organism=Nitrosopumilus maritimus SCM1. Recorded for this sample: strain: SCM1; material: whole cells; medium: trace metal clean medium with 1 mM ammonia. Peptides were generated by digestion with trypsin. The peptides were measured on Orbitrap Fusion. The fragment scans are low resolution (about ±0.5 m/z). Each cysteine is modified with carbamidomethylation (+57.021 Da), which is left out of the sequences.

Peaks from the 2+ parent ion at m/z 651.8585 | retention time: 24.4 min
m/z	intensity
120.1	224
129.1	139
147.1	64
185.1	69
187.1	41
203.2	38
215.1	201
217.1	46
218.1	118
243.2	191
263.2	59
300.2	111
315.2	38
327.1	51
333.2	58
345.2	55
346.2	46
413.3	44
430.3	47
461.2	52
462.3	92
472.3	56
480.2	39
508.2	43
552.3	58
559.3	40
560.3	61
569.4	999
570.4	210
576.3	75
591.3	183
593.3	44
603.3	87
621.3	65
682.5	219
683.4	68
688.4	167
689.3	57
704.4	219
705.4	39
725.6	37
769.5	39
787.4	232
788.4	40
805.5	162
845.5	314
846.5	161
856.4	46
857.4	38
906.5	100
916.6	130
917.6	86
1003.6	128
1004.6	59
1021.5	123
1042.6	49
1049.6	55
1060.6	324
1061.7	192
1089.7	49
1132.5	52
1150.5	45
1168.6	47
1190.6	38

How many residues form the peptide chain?
A total of 12 residues.

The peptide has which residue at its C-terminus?
Arginine, symbol R.

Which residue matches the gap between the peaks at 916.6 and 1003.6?
A gap of 87.0 fits serine (S), residue mass 87.0.

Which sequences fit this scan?
#1 IEGSAYIPPLSR (confidence 99%)

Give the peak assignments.
a2 215.1, b2 243.2, b3 300.2, a5 430.3, y4 472.3, y5-17 552.3, y5 569.4, y5+i 570.4, a6 593.3, b6-18 603.3, b6 621.3, y6 682.5, y6+i 683.4, y7 845.5, y7+i 846.5, y8 916.6, y8+i 917.6, y9 1003.6, y9+i 1004.6, y10-18 1042.6, y10 1060.6, y10+i 1061.7